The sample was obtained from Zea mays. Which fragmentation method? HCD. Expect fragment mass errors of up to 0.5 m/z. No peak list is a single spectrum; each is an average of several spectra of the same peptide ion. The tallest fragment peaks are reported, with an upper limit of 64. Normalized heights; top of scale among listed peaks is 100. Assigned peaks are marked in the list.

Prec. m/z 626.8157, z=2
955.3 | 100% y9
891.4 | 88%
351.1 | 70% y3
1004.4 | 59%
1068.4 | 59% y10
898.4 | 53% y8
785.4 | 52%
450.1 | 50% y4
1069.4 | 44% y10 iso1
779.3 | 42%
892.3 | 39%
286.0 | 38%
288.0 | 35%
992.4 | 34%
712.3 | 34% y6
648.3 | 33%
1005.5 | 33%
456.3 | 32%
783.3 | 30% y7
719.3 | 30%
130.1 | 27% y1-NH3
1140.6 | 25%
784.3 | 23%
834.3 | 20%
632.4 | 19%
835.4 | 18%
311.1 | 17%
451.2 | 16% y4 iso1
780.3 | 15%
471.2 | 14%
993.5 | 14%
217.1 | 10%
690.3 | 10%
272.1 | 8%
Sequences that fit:
- AILGDAFDVGM[+15.9949]K (99%)
Formula: C55H89N13O18S | Calculated mass: 1251.6169 Da | Share of listed intensity explained: 41%